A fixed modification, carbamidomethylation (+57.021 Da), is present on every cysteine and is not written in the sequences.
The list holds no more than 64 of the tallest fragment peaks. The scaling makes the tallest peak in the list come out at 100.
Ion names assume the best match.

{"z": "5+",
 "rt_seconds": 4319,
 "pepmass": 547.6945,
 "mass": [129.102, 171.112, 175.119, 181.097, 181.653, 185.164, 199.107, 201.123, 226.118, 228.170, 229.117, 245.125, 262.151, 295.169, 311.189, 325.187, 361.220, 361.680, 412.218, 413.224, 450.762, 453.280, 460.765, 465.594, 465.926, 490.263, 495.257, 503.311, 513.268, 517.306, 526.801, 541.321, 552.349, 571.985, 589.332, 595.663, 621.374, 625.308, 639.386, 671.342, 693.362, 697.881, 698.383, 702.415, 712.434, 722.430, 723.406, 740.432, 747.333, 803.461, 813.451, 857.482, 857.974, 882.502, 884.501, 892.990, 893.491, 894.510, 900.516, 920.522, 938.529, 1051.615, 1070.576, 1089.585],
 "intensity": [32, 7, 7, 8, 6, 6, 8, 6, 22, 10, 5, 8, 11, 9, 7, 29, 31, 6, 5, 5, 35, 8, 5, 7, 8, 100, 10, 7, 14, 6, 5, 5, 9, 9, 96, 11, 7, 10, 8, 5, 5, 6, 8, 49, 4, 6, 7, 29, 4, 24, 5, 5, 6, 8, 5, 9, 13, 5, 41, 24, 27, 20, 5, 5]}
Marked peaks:
175.119 y1
361.680 y6 2+
413.224 y3
571.985 b15 3+
595.663 b16 3+
625.308 y5
671.342 b6
857.482 b15 2+
892.990 b16 2+
893.491 b16 2+ isotope
Top hit: TRGDQLHPLREPSLLAVEPPDHTR
Confidence: fairly confident
Mods: none
Elemental formula: C118H192N38O37
Monoisotopic mass: 2733.4311 Da
Precursor error: +1.8 ppm
Explained intensity: 9%
Bonds covered: 7 of 23
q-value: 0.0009
Protein match: Putative cytochrome P450 140 (cyp140, P9WPL9)
Organism: Mycobacterium tuberculosis
Measured neutral mass: 2733.436 Da
Residues whose order the peaks leave open: T1-L6, H7-L15, V17-E18, P20-D21, H22-T23
Probably mixed in: KVPQVSTPTLVEVSR (3+), giving b2 228.170, y2 262.151, y3 361.220, b4 453.280, y4 490.263, b5 552.349, y5 589.332, b6 639.386, y6 702.415, b7 740.432, y7 803.461, y8 900.516, b9 938.529, b10 1051.615

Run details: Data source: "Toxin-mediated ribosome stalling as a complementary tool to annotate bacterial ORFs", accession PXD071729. Origin (species): Mycobacterium tuberculosis H37Rv. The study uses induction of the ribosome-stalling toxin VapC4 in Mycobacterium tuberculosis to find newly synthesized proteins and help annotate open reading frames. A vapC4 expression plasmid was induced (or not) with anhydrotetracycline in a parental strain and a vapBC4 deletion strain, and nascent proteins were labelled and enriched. enzyme=trypsin. Instrument of acquisition: Orbitrap Eclipse.